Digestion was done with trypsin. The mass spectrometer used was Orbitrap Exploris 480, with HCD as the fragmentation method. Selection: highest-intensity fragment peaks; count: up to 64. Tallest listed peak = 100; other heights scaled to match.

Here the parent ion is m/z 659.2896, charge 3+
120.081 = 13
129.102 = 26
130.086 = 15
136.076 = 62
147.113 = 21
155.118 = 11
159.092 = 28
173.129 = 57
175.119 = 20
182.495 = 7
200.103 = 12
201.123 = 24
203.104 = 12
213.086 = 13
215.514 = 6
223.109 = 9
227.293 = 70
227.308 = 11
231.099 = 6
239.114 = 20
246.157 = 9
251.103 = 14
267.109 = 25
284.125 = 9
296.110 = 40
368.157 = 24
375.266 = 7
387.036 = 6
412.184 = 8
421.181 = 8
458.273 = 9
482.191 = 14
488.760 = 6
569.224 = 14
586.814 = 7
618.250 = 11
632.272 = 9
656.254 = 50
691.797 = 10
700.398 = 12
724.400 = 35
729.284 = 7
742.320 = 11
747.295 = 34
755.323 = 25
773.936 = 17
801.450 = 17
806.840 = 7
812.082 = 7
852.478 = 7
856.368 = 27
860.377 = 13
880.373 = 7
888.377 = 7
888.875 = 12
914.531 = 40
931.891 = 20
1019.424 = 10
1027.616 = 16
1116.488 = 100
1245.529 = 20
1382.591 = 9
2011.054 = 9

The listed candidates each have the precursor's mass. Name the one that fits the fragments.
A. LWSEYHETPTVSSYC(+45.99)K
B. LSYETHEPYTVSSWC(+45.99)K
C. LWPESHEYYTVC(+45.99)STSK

LSYETHEPYTVSSWC(+45.99)K (B).

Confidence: 0.99
Peak assignments: 147.113 = y1; 296.110 = y2; 482.191 = y3; 569.224 = y4; 656.254 = y5; 755.323 = y6; 856.368 = y7; 1019.424 = y8; 1116.488 = y9; 1245.529 = y10; 1382.591 = y11; 691.797 = y11 2+; 742.320 = y12 2+; 806.840 = y13 2+; 888.377 = y14 2+; 931.891 = y15 2+; 201.123 = b2; 860.377 = b7; 129.102 = y1-H2O; 130.086 = y1-NH3; 173.129 = a2; 203.104 = int ET-CO; 213.086 = int ET-H2O; 223.109 = int SY-CO; 231.099 = int ET; 239.114 = int TH; 251.103 = int SY; 267.109 = int HE; 368.157 = int ETH; 136.076 = imm. Y; 159.092 = imm. W; 888.875 = y14 2+ iso1